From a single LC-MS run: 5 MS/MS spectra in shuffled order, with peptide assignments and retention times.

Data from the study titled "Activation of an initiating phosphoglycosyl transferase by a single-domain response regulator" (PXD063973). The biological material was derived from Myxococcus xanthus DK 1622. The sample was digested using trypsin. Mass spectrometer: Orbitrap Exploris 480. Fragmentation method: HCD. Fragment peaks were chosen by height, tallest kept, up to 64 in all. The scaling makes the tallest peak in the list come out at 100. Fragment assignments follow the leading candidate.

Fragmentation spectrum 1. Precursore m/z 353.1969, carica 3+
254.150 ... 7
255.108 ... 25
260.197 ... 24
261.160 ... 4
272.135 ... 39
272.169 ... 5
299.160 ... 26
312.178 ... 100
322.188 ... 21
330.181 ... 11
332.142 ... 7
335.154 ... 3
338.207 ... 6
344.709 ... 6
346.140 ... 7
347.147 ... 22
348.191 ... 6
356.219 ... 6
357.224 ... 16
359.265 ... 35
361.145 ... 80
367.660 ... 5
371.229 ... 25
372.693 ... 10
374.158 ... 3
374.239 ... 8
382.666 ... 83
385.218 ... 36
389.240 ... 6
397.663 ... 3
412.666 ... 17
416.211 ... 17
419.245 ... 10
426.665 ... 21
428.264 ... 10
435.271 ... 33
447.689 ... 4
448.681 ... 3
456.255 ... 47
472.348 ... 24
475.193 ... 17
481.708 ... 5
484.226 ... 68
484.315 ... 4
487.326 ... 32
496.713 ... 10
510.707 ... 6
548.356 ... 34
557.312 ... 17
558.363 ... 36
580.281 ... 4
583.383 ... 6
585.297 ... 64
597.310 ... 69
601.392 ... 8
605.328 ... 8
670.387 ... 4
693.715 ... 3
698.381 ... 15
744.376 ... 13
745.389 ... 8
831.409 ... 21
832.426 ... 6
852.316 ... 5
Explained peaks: y5++ = 299.160, y2+ = 312.178, internal-LSF-H2O = 330.181, internal-LSF = 348.191, y6++ = 372.693, y7++ = 416.211, y4+ = 484.226, y5-NH3+ = 580.281, y5+ = 597.310, y6+ = 744.376, y7+ = 831.409
Top candidate: ILSFLGDHR
Assignment confidence: 0.99
Alternatives: none close
Another precursor seems to contribute: DRIAELLVK/3 at m/z 352.88, with b2+ = 272.135, y3+ = 359.265, b3+ = 385.218, b4+ = 456.255, y4+ = 472.348, b5+ = 585.297, y5+ = 601.392, b6+ = 698.381
Eluted at 22.8 min

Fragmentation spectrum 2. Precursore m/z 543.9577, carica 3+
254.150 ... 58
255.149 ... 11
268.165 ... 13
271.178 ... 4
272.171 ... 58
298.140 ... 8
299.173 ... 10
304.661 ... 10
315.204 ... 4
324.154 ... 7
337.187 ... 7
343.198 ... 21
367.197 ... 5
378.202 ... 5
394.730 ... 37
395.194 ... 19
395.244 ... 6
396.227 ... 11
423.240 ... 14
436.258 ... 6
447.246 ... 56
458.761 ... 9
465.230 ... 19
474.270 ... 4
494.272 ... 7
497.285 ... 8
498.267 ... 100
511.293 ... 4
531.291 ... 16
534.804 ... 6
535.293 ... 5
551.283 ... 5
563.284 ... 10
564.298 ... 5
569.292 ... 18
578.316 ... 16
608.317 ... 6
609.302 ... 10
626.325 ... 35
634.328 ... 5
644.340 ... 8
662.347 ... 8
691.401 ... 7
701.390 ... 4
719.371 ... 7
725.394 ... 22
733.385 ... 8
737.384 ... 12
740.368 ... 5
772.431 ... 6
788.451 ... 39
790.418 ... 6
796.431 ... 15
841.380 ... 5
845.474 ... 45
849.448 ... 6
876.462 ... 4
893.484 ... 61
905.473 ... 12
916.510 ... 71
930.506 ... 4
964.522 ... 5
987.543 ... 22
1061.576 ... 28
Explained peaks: b3-H2O+ = 254.150, y2-NH3+ = 255.149, internal-VAP = 268.165, y2+ = 272.171, internal-APE = 298.140, y5-H2O++ = 304.661, a4+ = 315.204, internal-PEP = 324.154, internal-PAPA = 337.187, b4+ = 343.198, internal-APEP = 395.194, internal-PAPAV = 436.258, y8++ = 447.246, y4+ = 498.267, y10++ = 531.291, b6-H2O+ = 551.283, internal-PEPAPA = 563.284, b6+ = 569.292, y5-H2O+ = 608.317, y5-NH3+ = 609.302, y5+ = 626.325, y12++ = 644.340, b8-H2O+ = 719.371, y6+ = 725.394, b8+ = 737.384, y7+ = 796.431, y8-NH3+ = 876.462, y8+ = 893.484, b10+ = 905.473, y9+ = 964.522, y10+ = 1061.576
Top candidate: ATVAPEPAPAVQPEPR
Assignment confidence: 0.99
Alternatives: none close
Another precursor seems to contribute: VAAGPLLSSSGK/2 at m/z 543.81, with b4+ = 299.173, y4+ = 378.202, b5+ = 396.227, y5+ = 465.230, y6+ = 578.316, y7+ = 691.401, y8+ = 788.451, y9+ = 845.474, y10+ = 916.510, y11+ = 987.543
Eluted at 17.6 min

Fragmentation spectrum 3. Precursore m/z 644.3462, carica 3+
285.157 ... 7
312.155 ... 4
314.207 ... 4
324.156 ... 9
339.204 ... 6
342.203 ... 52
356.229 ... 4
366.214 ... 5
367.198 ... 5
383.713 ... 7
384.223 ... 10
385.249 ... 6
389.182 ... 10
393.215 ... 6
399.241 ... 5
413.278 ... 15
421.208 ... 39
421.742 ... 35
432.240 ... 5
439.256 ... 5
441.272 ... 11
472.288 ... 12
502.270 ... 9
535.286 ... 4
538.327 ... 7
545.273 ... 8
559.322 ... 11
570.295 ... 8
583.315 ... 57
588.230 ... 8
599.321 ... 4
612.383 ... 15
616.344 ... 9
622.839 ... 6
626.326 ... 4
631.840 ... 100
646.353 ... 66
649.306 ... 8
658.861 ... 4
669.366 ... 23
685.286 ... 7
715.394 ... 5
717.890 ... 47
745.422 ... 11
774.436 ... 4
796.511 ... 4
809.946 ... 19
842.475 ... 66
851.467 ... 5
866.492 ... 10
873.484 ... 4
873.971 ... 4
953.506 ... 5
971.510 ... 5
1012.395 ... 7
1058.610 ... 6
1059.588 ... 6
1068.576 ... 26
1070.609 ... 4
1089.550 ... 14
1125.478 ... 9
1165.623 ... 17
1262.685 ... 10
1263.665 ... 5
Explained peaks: internal-DVP = 312.155, a3+ = 314.207, internal-PPE = 324.156, b3+ = 342.203, a4+ = 413.278, internal-PPPE = 421.208, y8++ = 421.742, b4+ = 441.272, y4+ = 472.288, b5+ = 538.327, y5+ = 559.322, y11++ = 583.315, y12-H2O++ = 622.839, y12++ = 631.840, y6+ = 646.353, internal-PMPPPE = 649.306, b6+ = 669.366, y7+ = 745.422, y8+ = 842.475, y9-H2O+ = 953.506, y9+ = 971.510, y10+ = 1068.576, y11+ = 1165.623, y12+ = 1262.685
Top candidate: LLDVPMPPPEPVSSPSLR
Assignment confidence: 0.99
Alternatives: none close
Eluted at 31.5 min

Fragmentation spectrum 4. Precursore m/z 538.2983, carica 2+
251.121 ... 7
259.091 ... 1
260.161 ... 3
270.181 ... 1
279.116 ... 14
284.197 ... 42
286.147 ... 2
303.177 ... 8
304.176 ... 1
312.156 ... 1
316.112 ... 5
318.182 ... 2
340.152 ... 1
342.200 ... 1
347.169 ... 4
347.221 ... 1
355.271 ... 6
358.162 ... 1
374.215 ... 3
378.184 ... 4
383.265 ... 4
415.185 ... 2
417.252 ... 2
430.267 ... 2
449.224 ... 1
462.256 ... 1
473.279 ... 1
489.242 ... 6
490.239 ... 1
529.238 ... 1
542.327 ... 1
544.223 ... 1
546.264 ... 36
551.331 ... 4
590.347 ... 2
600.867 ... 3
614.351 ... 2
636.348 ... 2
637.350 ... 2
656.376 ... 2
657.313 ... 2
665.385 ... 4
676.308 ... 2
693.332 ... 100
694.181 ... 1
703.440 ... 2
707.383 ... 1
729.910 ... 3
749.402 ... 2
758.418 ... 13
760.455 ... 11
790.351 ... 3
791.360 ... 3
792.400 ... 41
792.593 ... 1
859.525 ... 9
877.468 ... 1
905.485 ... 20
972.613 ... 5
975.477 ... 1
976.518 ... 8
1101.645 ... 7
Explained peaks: b3+ = 284.197, y2-NH3+ = 286.147, y2+ = 303.177, y6++ = 347.169, a4+ = 355.271, b4+ = 383.265, internal-LVFG = 417.252, y4+ = 489.242, y5-NH3+ = 529.238, y5+ = 546.264, y6-NH3+ = 676.308, y6+ = 693.332, y7+ = 792.400, y8+ = 905.485, y9+ = 976.518
Top candidate: VALVFGGEQR
Assignment confidence: 0.99
Alternatives: none close
Another precursor seems to contribute: VGEEVEIVGIKDTVK/3 at m/z 538.97, with b4+ = 415.185, y4+ = 462.256, y5+ = 590.347, y6+ = 703.440, y7+ = 760.455, y8+ = 859.525, y9+ = 972.613, y10+ = 1101.645
Eluted at 22.6 min

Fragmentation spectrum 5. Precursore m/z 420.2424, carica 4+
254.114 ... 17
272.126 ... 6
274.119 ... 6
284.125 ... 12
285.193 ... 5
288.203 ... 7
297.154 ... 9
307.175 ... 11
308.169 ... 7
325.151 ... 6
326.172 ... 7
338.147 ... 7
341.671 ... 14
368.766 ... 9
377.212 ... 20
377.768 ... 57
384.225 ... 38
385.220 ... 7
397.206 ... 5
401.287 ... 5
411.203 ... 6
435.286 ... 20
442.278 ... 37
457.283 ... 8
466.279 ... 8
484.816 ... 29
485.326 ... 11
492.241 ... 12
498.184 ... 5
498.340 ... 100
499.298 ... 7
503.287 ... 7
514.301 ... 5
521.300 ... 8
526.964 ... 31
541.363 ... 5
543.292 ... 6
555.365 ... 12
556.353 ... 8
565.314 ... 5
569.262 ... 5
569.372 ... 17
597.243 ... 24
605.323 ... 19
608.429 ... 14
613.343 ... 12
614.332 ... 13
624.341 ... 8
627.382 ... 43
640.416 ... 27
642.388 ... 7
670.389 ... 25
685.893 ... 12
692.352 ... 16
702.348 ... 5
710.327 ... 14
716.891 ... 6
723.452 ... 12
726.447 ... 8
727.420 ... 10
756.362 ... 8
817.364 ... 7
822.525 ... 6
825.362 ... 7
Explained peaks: b3+ = 308.169, internal-AHE = 338.147, y6++ = 377.768, internal-DLR = 385.220, y7++ = 435.286, y8++ = 484.816, y12+++ = 503.287, y13+++ = 526.964, y9++ = 541.363, b5+ = 597.243, y11++ = 685.893, b6+ = 710.327
Top candidate: VAHEC[+57.0215]IVDLRPLKK
Assignment confidence: 0.99
Alternatives: none close
Eluted at 16.9 min